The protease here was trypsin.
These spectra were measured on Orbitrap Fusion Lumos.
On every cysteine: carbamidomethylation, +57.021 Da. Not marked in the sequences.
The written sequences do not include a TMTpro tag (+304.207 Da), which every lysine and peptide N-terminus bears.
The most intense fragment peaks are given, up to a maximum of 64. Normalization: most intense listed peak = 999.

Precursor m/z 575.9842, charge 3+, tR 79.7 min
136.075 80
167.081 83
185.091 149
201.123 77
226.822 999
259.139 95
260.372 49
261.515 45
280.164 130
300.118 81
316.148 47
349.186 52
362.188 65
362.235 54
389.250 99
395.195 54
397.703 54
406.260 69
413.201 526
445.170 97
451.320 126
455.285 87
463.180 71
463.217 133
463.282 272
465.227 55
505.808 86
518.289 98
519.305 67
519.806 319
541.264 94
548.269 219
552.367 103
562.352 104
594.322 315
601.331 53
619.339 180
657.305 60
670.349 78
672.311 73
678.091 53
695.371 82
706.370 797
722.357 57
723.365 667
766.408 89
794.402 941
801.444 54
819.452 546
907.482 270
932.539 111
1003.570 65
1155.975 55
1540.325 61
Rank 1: GTMEALLSTEITR
How sure: 0.99
Also possible: none
Modified residues: only the fixed ones | Chemical formula: C67[13C]7H129N17[15N]2O25S | Error: +0.3 ppm | Intensity explained: 52% | Cleavages seen: 10 of 12 | Neutral mass: 1724.931 Da
Peak assignments: y3 +ITR = 389.250 | y4 +E = 518.289 | y5 +T = 619.339 | y6 +S = 706.370 | y7 +L = 819.452 | y8 +L = 932.539 | y9 +A = 1003.570 | b1 +G = 362.235 | b2 +T = 463.282 | b3 +M = 594.322 | b4 +E = 723.365 | b5 +A = 794.402 | b6 +L = 907.482 | y2-NH3 = 259.139 | y5-H2O = 601.331 | y7-H2O = 801.444 | a4 = 695.371 | a5 = 766.408 | internal LS = 201.123